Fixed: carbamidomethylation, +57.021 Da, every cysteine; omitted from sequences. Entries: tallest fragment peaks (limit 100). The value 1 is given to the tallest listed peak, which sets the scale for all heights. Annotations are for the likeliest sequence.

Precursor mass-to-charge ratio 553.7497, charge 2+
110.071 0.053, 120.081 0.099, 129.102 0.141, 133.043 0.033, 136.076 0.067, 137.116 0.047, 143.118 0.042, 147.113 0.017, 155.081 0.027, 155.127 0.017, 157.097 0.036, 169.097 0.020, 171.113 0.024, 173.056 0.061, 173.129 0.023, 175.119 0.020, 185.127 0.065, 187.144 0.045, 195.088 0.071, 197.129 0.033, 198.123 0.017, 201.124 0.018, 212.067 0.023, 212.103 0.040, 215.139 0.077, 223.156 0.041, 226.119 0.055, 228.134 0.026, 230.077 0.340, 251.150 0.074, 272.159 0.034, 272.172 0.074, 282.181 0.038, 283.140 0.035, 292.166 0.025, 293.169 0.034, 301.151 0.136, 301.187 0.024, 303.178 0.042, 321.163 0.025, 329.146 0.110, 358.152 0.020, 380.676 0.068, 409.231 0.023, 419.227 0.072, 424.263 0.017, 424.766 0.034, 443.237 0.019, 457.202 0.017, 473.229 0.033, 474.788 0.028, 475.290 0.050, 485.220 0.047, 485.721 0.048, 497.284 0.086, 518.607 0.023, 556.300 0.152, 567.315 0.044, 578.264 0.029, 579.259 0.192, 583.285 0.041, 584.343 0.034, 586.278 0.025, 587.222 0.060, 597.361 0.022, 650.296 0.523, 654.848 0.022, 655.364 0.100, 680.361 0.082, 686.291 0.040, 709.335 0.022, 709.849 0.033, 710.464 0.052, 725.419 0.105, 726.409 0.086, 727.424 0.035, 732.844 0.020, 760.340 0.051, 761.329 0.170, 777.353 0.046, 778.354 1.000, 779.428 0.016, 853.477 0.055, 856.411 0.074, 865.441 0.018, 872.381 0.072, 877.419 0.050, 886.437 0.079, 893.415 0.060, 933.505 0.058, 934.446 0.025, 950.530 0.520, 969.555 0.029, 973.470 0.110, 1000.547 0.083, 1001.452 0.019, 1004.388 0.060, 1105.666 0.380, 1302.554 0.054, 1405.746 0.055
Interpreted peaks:
185.127 y1
272.159 y2
419.227 y3
579.259 y4
650.296 y5
778.354 y6
877.419 y7
934.446 y8
173.056 b2
230.077 b3
329.146 b4
457.202 b5
760.340 y6-H2O
761.329 y6-NH3
380.676 y6-H2O++
212.067 b3-H2O
301.151 a4
120.081 imm(F)
133.043 imm(C(cam))
Proposed sequence: DGGVQACFSR[+10.0083] - 99%
Mods: a heavy SILAC label on R10; Molecular formula: C38[13C]6H69N11[15N]4O16S; Monoisotopic mass: 1105.4850 Da; Precursor mass error: -0.1 ppm; Intensity explained: 40%; Backbone bonds with an ion: 8 of 9; Protein match: Guanine nucleotide-binding protein G(i) subunit alpha-3 (GNAI3, P08754); Protein positions: 133-142; Species: Homo sapiens; Measured neutral mass: 1105.485 Da; Residues whose order the peaks leave open: D1-G2

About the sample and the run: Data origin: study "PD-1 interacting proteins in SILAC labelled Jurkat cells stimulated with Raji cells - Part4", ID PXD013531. Source organism: Homo sapiens. Sample details: strain: Jurkat T cells with heavy-labelled Raji B cells; material: PD-1-OST affinity-purified complexes from cell lysate; extract: Strep-Tactin affinity purification. The digesting enzyme was trypsin. The instrument used was Orbitrap Fusion Lumos. Multiply charged fragments may be listed at their singly charged m/z, since the data were charge-deconvoluted.